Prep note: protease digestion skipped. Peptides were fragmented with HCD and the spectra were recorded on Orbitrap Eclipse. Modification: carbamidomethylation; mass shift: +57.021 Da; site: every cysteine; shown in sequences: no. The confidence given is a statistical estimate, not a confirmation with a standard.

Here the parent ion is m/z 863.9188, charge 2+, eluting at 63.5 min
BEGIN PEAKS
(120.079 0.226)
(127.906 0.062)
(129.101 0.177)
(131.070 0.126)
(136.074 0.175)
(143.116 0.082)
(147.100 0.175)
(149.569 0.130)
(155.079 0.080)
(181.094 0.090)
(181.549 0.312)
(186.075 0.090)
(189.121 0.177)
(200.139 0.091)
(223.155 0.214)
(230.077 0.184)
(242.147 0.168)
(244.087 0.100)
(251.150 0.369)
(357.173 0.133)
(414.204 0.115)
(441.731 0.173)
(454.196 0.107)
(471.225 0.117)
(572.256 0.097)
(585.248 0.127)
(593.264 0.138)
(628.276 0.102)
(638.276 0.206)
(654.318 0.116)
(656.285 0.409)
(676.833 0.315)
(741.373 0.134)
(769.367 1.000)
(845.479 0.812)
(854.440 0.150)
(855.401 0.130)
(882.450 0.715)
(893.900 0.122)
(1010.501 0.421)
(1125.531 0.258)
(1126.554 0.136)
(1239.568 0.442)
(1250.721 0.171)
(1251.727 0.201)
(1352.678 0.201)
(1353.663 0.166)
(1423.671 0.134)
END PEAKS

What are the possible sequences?
HLSCSALLQDNIADAV (99%)

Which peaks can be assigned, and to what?
189.12 → y2
251.15 → b2
585.25 → b5
656.29 → b6
769.37 → b7
882.45 → b8
441.73 → b8 2+
1010.50 → b9
1125.53 → b10
1239.57 → b11
1352.68 → b12
676.83 → b12 2+
357.17 → y4-H2O
638.28 → b6-H2O
223.16 → a2
741.37 → a7
855.40 → precursor-NH3 2+
230.08 → DN internal
242.15 → LQ internal

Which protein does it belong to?
Lysozyme C (LYZ, P61626), residues 96 to 111.

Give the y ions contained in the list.
y2.

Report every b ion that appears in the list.
b2, b5, b6, b7, b8, b9, b10, b11 and b12.